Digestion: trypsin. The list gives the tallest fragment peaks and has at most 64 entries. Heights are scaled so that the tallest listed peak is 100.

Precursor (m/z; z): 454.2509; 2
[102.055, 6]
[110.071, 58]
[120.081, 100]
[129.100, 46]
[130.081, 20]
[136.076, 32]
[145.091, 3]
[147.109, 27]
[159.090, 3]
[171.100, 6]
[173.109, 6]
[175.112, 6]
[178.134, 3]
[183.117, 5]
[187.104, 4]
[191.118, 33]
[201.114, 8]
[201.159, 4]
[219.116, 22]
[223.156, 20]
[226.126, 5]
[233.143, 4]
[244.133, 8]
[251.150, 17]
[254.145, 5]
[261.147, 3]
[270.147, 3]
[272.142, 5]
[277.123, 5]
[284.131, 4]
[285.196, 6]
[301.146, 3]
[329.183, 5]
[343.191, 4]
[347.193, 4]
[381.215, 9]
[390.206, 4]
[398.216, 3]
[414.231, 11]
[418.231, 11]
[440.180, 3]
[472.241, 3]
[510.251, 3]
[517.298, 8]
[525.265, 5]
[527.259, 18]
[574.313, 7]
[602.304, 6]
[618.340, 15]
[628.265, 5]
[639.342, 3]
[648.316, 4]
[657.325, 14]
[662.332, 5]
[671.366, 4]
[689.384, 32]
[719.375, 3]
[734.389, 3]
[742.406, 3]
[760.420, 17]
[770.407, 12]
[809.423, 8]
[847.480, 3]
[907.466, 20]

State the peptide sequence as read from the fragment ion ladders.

Precursor m/z 454.2509, charge 2+, neutral mass 906.487 Da.

y ions in order from the C-terminus, measured from water plus a proton (19.018):
y(n) 347.193: +328.175 = a gap that this step does not resolve
y(n) 418.231: +71.038 = A
y(n) 517.298: +99.067 = V
y(n) 618.340: +101.042 = T
y(n) 689.384: +71.044 = A
y(n) 760.420: +71.036 = A
Last y ion to whole peptide (MH+): 147.07 = F

That gives FAATVA{328.175}; these steps do not settle the rest.

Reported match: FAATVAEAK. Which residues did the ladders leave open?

EAK accounts for the 328.175 gap (calc. 328.175).
The whole peptide comes to 906.481 Da, against 906.487 measured.

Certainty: fairly confident, 90%
Peak labels:
E immonium	102.06
F immonium	120.08
a2	191.12
b2	219.12
b3-H2O	272.14
y3-H2O	329.18
y3	347.19
y4	418.23
y5	517.30
y6	618.34
y7-H2O	671.37
y7	689.38
y8-H2O	742.41
y8	760.42